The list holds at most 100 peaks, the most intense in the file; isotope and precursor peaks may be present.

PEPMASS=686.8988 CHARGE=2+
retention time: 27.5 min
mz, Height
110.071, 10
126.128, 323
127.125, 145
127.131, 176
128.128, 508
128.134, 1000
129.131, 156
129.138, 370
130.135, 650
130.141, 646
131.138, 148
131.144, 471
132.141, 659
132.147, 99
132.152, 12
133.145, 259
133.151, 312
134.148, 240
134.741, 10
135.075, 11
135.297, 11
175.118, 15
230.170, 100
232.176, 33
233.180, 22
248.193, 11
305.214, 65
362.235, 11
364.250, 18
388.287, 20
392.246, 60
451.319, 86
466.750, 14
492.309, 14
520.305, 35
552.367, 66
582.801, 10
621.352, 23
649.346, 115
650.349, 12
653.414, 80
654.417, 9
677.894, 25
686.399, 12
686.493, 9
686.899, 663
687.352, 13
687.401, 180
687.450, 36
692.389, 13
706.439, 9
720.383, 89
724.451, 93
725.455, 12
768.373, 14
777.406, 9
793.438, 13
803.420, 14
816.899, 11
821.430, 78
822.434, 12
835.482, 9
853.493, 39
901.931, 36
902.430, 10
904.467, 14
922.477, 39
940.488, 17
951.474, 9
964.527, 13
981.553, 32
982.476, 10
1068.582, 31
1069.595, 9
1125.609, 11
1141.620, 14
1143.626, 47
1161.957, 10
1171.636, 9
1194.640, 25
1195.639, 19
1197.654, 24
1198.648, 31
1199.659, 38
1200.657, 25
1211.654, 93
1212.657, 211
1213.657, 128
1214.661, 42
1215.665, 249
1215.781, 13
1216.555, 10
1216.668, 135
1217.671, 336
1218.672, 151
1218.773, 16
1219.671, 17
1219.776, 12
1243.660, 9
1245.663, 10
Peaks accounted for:
mz,ion
451.32,y1 +K[+304.2071]
552.37,y2 +T
653.41,y3 +T
724.45,y4 +A
853.49,y5 +Q[+0.9840]
981.55,y6 +Q
392.25,b1 +[+304.2071]-S
520.31,b2 +Q
649.35,b3 +Q[+0.9840]
720.38,b4 +A
821.43,b5 +T
922.48,b6 +T
706.44,y4-18
835.48,y5-18
964.53,y6-17
803.42,b5-18
904.47,b6-18
364.25,a1
492.31,a2
621.35,a3
692.39,a4
793.44,a5
677.89,precursor-18(2+)
686.90,precursor(2+)
305.21,intact tag
126.13,reporter ion
127.13,reporter ion
127.13,reporter ion
128.13,reporter ion
128.13,reporter ion
129.13,reporter ion
129.14,reporter ion
130.14,reporter ion
130.14,reporter ion
131.14,reporter ion
131.14,reporter ion
132.14,reporter ion
132.15,reporter ion
132.15,reporter ion
133.15,reporter ion
133.15,reporter ion
134.15,reporter ion
650.35,b3 13C
654.42,y3 13C
687.40,precursor(2+) 13C
725.46,y4 13C
822.43,b5 13C
Candidate: [+304.2071]-SQQ[+0.9840]ATTK[+304.2071]
Certainty: 99%
Modifications: a TMTpro tag on the N-terminus, deamidation on Q3 and a TMTpro tag on K7
Explained intensity: 79%
Backbone bonds with an ion: 6 of 6
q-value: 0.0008
Source protein: Tenascin (TNC, P24821)
Location: 943-949
Precursor neutral mass: 1371.783 Da
Order taken from the database: none

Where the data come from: Sample from Homo sapiens. The proteins had been digested by trypsin. Mass spectrometer Orbitrap Exploris 480, fragmentation HCD.